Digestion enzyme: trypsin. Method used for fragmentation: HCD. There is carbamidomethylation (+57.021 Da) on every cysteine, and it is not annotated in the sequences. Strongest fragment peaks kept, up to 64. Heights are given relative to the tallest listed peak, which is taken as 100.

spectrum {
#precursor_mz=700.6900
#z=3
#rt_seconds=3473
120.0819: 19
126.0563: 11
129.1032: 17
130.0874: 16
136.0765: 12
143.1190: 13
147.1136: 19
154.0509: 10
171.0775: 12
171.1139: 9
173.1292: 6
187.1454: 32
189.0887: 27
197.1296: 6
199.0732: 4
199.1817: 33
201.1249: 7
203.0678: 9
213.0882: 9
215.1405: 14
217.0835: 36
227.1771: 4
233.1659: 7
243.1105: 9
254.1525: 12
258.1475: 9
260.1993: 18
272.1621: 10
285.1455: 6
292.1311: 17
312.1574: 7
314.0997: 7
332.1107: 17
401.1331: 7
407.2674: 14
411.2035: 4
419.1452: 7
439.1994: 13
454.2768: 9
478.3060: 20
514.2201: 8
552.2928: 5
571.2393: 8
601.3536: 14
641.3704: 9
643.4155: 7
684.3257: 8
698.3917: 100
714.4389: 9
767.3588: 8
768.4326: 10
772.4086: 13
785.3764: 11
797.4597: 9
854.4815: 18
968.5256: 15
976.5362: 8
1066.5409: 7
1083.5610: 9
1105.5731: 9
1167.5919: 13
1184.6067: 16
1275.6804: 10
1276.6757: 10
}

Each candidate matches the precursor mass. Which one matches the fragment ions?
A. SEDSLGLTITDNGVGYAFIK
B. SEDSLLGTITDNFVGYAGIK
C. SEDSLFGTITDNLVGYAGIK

Pick A, SEDSLGLTITDNGVGYAFIK. In terms of matched b and y ions, the counts are 14 for A, 9 for B and 5 for C.

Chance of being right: 0.99
Peak annotations: 120.08 immonium F, 129.10 y1-H2O, 130.09 y1-NH3, 136.08 immonium Y, 143.12 internal LG-CO, 147.11 y1, 171.11 internal LG, 173.13 internal SL-CO, 187.15 internal LT-CO, 189.09 a2, 197.13 internal LT-H2O, 199.07 b2-H2O, 201.12 internal SL, 203.07 internal DS, 215.14 internal LT, 217.08 b2, 254.15 internal GLT-H2O, 258.15 internal SLG, 260.20 y2, 272.16 internal GLT, 292.13 internal GYA, 314.10 b3-H2O, 332.11 b3, 401.13 b4-H2O, 407.27 y3, 419.15 b4, 439.20 internal GYAF, 478.31 y4, 514.22 b5-H2O, 571.24 b6-H2O, 641.37 y5, 684.33 b7-H2O, 698.39 y6, 785.38 b8-H2O, 797.46 y7, 854.48 y8, 968.53 y9, 1083.56 y10, 1184.61 y11